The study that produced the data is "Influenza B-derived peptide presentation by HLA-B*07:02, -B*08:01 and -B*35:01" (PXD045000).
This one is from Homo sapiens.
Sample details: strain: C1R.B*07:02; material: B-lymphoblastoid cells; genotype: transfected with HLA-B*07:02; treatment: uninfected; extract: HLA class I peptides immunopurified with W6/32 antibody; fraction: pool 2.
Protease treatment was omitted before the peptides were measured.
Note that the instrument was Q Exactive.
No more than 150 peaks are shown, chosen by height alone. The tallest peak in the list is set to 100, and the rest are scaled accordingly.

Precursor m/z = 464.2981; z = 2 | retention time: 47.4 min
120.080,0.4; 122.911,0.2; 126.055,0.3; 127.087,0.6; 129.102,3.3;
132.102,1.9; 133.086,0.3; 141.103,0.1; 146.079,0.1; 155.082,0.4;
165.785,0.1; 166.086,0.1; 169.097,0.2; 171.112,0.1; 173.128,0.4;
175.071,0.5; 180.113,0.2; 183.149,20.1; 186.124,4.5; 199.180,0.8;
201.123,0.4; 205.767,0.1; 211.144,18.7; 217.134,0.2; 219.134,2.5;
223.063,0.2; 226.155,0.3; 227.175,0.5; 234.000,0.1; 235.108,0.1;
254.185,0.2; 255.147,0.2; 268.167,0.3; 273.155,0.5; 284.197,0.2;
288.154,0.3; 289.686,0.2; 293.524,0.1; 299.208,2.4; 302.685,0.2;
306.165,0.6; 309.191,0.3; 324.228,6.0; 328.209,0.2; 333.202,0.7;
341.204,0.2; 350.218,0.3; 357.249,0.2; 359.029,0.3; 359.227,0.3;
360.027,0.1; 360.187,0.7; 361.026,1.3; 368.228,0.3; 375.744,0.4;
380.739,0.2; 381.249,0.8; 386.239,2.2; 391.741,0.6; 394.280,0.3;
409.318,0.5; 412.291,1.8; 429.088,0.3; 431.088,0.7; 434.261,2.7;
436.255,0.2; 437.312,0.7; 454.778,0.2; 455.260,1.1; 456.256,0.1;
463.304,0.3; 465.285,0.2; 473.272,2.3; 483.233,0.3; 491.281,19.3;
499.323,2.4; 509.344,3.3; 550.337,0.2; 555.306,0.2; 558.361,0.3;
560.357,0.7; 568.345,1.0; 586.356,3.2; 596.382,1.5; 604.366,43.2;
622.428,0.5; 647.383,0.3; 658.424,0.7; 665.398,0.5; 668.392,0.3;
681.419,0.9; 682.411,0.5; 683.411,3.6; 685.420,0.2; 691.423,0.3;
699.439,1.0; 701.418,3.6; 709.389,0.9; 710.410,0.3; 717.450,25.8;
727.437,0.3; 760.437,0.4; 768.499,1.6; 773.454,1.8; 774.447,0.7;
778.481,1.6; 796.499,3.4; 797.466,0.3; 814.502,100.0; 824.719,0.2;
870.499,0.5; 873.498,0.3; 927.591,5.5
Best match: IPLLGKSSL
P(correct): 0.99
Could also be: n/a
Elemental formula: C43H78N10O12
Share of listed intensity explained: 88%
Measured neutral mass: 926.582 Da
Residues whose order the peaks leave open: none
Assignments: 132.102 = y1 | 171.112 = int LG | 175.071 = int SS | 183.149 = a2 | 186.124 = int GK | 199.180 = int LL-CO | 201.123 = y2-H2O | 211.144 = b2 | 219.134 = y2 | 227.175 = int LL | 255.147 = int GKS-H2O | 273.155 = int GKS | 284.197 = int LLG | 288.154 = y3-H2O | 299.208 = int LGK | 302.685 = y6^2 | 306.165 = y3 | 324.228 = b3 | 359.227 = y7^2 | 360.187 = int GKSS | 381.249 = int PLLG | 386.239 = int LGKS | 409.318 = a4 | 412.291 = int LLGK | 434.261 = y4 | 437.312 = b4 | 473.272 = y5-H2O | 491.281 = y5 | 509.344 = int PLLGK | 586.356 = y6-H2O | 604.366 = y6 | 622.428 = b6 | 699.439 = y7-H2O | 717.450 = y7 | 768.499 = a8 | 778.481 = b8-H2O | 796.499 = b8 | 814.502 = y8 | 927.591 = prec